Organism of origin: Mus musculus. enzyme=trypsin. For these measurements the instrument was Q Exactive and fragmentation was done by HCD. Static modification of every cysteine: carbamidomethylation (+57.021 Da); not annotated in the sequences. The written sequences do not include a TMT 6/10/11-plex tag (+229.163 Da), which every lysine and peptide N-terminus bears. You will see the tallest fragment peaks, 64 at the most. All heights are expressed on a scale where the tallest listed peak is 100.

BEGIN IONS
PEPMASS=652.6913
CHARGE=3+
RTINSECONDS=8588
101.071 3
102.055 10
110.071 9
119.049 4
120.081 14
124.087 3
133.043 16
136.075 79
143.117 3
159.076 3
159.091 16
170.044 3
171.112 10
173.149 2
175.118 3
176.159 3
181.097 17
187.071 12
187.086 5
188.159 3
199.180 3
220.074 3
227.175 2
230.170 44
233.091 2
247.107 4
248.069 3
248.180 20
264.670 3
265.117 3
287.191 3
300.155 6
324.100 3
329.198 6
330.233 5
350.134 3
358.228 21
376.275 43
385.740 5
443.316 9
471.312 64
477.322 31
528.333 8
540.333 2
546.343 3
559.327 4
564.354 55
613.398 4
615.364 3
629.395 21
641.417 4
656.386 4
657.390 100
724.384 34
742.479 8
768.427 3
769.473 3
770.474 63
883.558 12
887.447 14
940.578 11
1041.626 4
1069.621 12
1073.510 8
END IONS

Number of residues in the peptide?
It contains 13 residues.

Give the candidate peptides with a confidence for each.
GALWILGEYCSTK, near certain

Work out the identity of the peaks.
{"b4": 657.390, "imm(Y)": 136.075, "b3": 471.312, "b5": 770.474, "y3": 564.354, "cleaved tag": 230.170, "y1": 376.275, "y4": 724.384, "y2": 477.322, "b2": 358.228, "a4": 629.395, "imm(W)": 159.091, "imm(C(cam))": 133.043, "y5": 887.447, "b6": 883.558, "GE internal": 187.071, "b8": 1069.621, "b7": 940.578, "imm(E)": 102.055, "LG internal": 171.112, "a3": 443.316, "a5": 742.479, "y7": 1073.510, "LGE internal": 300.155, "a2": 330.233, "a8": 1041.626, "YC internal": 324.100, "y3-H2O": 546.343, "CS-CO internal": 220.074, "IL-CO internal": 199.180, "GE-CO internal": 159.076, "CS internal": 248.069, "b1": 287.191, "GEY internal": 350.134, "LG-CO internal": 143.117, "IL internal": 227.175}

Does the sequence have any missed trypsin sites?
Missed sites: 0.

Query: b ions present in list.
b1, b2, b3, b4, b5, b6, b7 and b8.